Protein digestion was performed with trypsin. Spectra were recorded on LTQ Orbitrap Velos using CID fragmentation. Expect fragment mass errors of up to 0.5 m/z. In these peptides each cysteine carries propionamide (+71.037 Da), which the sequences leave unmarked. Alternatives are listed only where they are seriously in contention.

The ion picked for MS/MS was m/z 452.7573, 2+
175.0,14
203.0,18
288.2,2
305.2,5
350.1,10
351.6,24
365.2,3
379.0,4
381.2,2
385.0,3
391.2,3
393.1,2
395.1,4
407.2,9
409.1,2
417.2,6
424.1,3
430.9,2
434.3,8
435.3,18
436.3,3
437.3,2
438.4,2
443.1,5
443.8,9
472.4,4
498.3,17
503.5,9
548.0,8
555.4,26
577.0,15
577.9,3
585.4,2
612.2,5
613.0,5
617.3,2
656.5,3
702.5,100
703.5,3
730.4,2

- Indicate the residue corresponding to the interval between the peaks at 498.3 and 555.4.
  Subtraction gives 57.1, which matches the residue mass of glycine (G) (57.0).

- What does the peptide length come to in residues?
  It has 8 residues.

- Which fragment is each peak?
  288.2 y2, 498.3 y4, 555.4 y5, 702.5 y6, 351.6 y6^2, 417.2 y7^2, 203.0 b2, 350.1 b3, 407.2 b4, 617.3 b6, 730.4 b7, 175.0 a2 or y1, 443.8 precursor-H2O^2, 703.5 y6 M+1

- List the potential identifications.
  AMFGPILR, probability 0.99

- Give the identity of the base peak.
  The ion y6 accounts for m/z 702.5: the last 6 residues (FGPILR), charge 1+.